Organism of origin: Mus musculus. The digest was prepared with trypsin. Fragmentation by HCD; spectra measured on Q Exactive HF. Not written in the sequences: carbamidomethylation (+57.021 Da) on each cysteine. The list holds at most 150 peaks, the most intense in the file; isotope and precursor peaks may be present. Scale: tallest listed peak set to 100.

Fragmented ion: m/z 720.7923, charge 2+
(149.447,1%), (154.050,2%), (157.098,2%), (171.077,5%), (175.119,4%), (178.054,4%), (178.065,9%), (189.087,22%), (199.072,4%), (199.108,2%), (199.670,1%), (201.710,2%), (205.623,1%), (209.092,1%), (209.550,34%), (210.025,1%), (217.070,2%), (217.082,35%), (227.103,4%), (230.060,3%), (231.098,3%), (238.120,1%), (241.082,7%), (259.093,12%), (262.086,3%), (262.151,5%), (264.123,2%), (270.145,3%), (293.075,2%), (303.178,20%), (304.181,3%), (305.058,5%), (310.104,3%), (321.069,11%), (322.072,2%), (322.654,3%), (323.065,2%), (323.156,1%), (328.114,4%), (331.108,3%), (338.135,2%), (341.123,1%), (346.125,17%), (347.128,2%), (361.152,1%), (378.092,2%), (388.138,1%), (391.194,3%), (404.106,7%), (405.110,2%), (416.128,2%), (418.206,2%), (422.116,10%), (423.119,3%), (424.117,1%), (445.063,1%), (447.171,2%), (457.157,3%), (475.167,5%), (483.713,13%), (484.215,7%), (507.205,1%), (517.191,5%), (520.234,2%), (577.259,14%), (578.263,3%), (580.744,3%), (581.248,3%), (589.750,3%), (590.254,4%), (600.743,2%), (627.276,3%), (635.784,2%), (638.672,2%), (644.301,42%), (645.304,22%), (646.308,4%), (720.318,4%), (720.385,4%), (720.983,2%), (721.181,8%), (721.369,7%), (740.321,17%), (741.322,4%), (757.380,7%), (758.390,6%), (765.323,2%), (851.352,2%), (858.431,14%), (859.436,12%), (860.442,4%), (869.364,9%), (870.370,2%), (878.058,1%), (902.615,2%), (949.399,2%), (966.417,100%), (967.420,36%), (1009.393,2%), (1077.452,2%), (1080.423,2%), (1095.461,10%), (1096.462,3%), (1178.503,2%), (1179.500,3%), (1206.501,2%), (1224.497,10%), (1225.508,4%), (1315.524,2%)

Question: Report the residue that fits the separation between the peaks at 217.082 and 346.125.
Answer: For a gap of 129.043, the match is glutamate (E), with residue mass 129.043.

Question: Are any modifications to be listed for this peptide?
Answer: No, none to report.

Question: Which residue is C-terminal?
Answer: Residue: arginine (R).

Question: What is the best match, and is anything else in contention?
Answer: SEEEPEYGEESR (0.99)

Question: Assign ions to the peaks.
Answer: 175.119 y1, 189.087 a2, 199.072 b2-H2O, 199.108 internal-EP-CO, 209.092 internal-EP-H2O, 217.082 b2, 227.103 internal-EP, 231.098 internal-EE-CO, 241.082 internal-EE-H2O, 259.093 internal-EE, 262.151 y2, 328.114 b3-H2O, 346.125 b3, 347.128 b3 isotope, 388.138 internal-EEE, 391.194 y3, 447.171 a4, 457.157 b4-H2O, 475.167 b4, 483.713 y8 2+, 484.215 y8 2+ isotope, 520.234 y4, 577.259 y5, 578.263 y5 isotope, 740.321 y6, 741.322 y6 isotope, 851.352 y7-H2O, 869.364 y7, 870.370 y7 isotope, 949.399 y8-NH3, 966.417 y8, 967.420 y8 isotope, 1077.452 y9-H2O, 1095.461 y9, 1096.462 y9 isotope, 1206.501 y10-H2O, 1224.497 y10, 1225.508 y10 isotope

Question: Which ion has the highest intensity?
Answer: Ion y8 is the peak at m/z 966.417: the last 8 residues (PEYGEESR), charge 1+.